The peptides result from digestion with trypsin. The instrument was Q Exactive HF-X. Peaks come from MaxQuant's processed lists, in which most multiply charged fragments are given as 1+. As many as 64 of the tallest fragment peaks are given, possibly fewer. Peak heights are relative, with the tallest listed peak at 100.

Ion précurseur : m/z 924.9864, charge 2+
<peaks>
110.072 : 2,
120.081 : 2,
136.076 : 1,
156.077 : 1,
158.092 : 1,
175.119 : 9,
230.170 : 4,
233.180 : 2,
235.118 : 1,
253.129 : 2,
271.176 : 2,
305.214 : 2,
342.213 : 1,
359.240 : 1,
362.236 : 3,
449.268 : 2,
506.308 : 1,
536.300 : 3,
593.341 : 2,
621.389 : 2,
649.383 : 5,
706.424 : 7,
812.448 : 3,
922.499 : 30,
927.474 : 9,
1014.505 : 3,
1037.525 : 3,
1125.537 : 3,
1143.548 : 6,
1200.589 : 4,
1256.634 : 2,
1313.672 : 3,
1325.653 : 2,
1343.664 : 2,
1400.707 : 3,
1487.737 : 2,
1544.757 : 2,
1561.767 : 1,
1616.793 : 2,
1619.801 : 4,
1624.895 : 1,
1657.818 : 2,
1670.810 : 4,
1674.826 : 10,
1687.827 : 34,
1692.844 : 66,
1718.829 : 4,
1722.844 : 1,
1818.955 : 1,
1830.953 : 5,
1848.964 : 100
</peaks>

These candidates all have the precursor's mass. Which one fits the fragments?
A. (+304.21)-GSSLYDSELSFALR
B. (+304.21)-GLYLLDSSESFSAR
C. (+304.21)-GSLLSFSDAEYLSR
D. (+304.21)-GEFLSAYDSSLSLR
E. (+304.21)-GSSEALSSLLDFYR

A, sequence (+304.21)-GSSLYDSELSFALR. Counting the matched b and y ions gives 22 for A, 4 for B, 6 for C, 5 for D and 8 for E.

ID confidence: 99%
Assigned peaks: precursor = 1848.964 | y_8 = 922.499 | b_6 = 927.474 | y_1 = 175.119 | y_6 = 706.424 | b_8 = 1143.548 | b_4 = 649.383 | y_10 = 1200.589 | y_12 = 1400.707 | y_9 = 1037.525 | b_3 = 536.300 | b_1 = 362.236 | b_5 = 812.448 | b_7 = 1014.505 | b_8-H2O = 1125.537 | y_11 = 1313.672 | b_10-H2O = 1325.653 | b_10 = 1343.664 | y_13 = 1487.737 | b_2 = 449.268 | y_5 = 593.341 | b_9 = 1256.634 | immonium F = 120.081 | whole tag = 305.214 | a_4 = 621.389 | y_2-NH3 = 271.176 | b_12 = 1561.767 | y_3-NH3 = 342.213 | y_1-NH3 = 158.092 | y_4 = 506.308 | y_3 = 359.240 | immonium Y = 136.076